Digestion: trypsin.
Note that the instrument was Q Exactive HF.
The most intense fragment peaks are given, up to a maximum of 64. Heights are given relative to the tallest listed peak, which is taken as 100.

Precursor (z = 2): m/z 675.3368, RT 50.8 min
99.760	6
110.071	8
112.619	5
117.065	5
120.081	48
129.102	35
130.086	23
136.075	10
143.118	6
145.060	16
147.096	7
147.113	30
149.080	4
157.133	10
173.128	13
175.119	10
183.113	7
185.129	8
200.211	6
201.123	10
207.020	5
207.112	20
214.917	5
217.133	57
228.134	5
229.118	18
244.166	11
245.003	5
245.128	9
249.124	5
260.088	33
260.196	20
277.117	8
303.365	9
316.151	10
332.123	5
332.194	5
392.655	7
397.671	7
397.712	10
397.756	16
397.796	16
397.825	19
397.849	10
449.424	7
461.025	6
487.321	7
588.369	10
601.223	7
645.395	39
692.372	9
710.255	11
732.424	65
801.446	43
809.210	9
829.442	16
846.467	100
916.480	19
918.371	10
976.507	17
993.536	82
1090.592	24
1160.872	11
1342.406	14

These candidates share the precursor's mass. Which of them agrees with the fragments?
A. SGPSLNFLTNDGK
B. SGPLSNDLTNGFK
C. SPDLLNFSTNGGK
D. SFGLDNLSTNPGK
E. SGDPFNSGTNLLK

Select E (SGDPFNSGTNLLK). The b and y ions that match come to 3 for A, 3 for B, 1 for C, 1 for D and 11 for E.

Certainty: secure
Fragment assignments: 117.065: a2 | 120.081: F immonium | 129.102: y1-18 | 130.086: y1-17 | 145.060: b2 | 147.113: y1 | 217.133: internal-PF-28 | 228.134: internal-NL | 245.128: internal-PF | 260.088: b3 | 260.196: y2 | 487.321: y4 | 588.369: y5 | 601.223: b6-17 | 645.395: y6 | 732.424: y7 | 829.442: y8-17 | 846.467: y8 | 976.507: y9-17 | 993.536: y9 | 1090.592: y10